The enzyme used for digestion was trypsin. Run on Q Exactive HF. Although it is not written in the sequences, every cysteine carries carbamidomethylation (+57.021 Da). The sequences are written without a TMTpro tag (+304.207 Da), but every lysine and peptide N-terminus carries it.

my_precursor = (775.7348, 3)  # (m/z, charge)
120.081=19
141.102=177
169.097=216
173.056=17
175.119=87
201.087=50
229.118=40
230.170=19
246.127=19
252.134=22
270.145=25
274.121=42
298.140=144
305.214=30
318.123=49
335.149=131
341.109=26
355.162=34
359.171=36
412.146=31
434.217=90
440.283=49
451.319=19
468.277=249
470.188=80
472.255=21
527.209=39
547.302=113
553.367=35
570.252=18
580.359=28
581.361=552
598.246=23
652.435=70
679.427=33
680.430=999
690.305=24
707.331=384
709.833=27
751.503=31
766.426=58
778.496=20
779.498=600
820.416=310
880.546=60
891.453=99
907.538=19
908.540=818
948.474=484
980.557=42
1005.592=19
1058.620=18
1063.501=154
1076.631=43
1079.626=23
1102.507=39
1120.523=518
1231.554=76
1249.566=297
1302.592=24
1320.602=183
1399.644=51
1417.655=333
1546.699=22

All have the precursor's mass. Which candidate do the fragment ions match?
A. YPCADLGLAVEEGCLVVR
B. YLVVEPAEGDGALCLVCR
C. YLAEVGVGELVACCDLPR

B, sequence YLVVEPAEGDGALCLVCR.

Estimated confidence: 99%
Fragment assignments: b3 = 680.430, b5 = 908.540, b4 = 779.498, b2 = 581.361, y10 = 1120.523, y8 = 948.474, y5 = 707.331, y13 = 1417.655, y6 = 820.416, y11 = 1249.566, b1 = 468.277, int(PA) = 169.097, y12 = 1320.602, int(PA-CO) = 141.102, y9 = 1063.501, int(EPA) = 298.140, y2 = 335.149, y4 = 547.302, y7 = 891.453, y3 = 434.217, y1 = 175.119, int(PAEGD) = 470.188, y11-H2O = 1231.554, a3 = 652.435, a5 = 880.546, y13-H2O = 1399.644, int(AE) = 201.087, y2-NH3 = 318.123, a1 = 440.283, b7 = 1076.631, int(LC) = 274.121, int(VE) = 229.118, y10-H2O = 1102.507, int(PAEGDG) = 527.209, a2 = 553.367, int(PAEG) = 355.162, a4 = 751.503, tag ion = 305.214, y12-H2O = 1302.592, y5-NH3 = 690.305, y14 = 1546.699, int(LC-CO) = 246.127, b6 = 1005.592, b7-H2O = 1058.620, int(GD) = 173.056